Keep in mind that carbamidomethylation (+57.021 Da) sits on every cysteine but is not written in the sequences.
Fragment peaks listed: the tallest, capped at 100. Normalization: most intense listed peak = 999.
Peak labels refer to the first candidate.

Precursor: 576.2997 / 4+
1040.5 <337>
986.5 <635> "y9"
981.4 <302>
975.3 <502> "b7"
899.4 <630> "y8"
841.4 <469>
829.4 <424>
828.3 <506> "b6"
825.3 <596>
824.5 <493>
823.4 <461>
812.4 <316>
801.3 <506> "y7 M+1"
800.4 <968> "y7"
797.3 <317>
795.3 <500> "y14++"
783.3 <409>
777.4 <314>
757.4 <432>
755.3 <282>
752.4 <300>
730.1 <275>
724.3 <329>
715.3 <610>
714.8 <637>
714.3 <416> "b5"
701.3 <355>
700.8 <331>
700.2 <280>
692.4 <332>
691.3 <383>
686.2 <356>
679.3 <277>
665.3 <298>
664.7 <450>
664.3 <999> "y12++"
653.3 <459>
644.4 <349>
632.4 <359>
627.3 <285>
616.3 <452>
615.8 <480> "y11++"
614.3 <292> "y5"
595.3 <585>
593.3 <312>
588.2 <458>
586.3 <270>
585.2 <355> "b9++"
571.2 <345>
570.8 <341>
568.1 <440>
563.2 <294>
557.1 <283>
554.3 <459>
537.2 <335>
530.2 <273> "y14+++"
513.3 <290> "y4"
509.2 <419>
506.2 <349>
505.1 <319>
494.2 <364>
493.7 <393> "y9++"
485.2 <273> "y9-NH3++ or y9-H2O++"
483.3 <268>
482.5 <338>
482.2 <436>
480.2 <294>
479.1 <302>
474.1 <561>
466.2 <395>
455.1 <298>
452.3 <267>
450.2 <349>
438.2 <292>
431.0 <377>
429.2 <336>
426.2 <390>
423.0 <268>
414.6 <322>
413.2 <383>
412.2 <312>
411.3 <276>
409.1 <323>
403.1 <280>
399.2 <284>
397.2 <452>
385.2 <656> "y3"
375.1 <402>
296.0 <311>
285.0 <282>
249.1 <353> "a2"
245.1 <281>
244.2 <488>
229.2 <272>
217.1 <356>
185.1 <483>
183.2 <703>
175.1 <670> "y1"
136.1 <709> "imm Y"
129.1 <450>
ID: YLHHYNFPPFSVGETKPLR - 99%
Modifications: none; Formula: C110H156N28O27; Precursor mass error: +0.1 ppm; Matched intensity: 26%; Organism: Trichodesmium erythraeum; Precursor neutral mass: 2301.170 Da

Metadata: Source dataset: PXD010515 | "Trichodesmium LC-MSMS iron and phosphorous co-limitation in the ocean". Source organism: Trichodesmium erythraeum IMS101. Proteins extracted, embedded in polyacrylamide tube gel, reduced, alkylated, trypsin digested, peptides extracted; label-free LC-MS/MS on Orbitrap Fusion. Conditions of this sample: strain: IMS101. The protease here was trypsin. Run on Orbitrap Fusion. Fragments were measured at unit resolution, so match them within 0.5 m/z.